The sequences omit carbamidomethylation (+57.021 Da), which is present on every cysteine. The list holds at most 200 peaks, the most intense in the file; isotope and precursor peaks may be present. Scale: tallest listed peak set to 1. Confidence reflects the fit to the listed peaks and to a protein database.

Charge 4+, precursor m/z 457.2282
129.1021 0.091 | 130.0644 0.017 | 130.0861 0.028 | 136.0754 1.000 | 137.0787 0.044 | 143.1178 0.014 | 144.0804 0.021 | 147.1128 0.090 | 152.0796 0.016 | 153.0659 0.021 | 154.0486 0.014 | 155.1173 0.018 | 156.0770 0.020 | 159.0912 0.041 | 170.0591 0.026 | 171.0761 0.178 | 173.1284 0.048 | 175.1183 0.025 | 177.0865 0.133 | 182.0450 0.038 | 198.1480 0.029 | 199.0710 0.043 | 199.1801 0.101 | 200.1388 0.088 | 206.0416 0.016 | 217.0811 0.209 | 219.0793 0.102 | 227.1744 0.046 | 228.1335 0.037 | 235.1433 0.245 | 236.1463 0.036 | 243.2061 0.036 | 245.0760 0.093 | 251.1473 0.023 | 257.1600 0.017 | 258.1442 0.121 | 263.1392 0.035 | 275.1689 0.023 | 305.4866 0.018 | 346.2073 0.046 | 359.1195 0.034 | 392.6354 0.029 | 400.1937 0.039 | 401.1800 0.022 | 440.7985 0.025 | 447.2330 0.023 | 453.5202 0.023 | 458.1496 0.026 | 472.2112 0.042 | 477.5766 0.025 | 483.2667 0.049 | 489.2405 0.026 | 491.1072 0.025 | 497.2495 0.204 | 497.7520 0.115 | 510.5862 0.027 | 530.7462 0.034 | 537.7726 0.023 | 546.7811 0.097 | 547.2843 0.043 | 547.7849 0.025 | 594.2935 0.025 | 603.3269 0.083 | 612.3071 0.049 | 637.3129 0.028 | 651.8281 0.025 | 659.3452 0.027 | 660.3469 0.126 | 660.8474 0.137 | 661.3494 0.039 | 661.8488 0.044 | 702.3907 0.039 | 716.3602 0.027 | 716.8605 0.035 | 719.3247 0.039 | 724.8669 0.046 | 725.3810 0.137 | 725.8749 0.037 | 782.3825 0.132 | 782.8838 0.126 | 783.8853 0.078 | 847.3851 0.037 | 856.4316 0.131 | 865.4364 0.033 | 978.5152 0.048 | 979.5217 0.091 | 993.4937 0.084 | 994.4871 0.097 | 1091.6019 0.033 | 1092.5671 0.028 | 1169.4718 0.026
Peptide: VYN[Deamidated]ENLVHMIEHAQK
Confidence: good
PTMs: deamidation on N3
Theoretical neutral mass: 1824.8829 Da
Intensity explained: 65%
Fragment ions:
147.11	y1
275.17	y2
346.21	y3
483.27	y4
612.31	y5
856.43	y7
993.49	y8
497.25	y8^2
1092.57	y9
546.78	y9^2
603.33	y10^2
660.35	y11^2
724.87	y12^2
782.38	y13^2
263.14	b2
129.10	y1-H2O
130.09	y1-NH3
257.16	y2-H2O
258.14	y2-NH3
594.29	y5-H2O
537.77	y9-H2O^2
651.83	y11-NH3^2
716.36	y12-NH3^2
235.14	a2
200.14	int NL-CO
217.08	int N[Deamidated]E-CO
228.13	int NL
245.08	int N[Deamidated]E
359.12	int N[Deamidated]EN
136.08	imm. Y
137.08	imm. Y M+1
236.15	a2 M+1
497.75	y8^2 M+1
547.28	y9^2 M+1
547.78	y9^2 M+2
660.85	y11^2 M+1
661.35	y11^2 M+2
661.85	y11^2 M+3
716.86	y12-NH3^2 M+1
782.88	y13^2 M+1

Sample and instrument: The biological material was derived from Homo sapiens. Sample details: strain: K562; treatment: none (nuclear proteome); extract: nuclear extract, FASP digest; method: label-free, SAX fractionation; fraction: SAX pH 5. The enzyme used for digestion was trypsin. Dissociation method: HCD.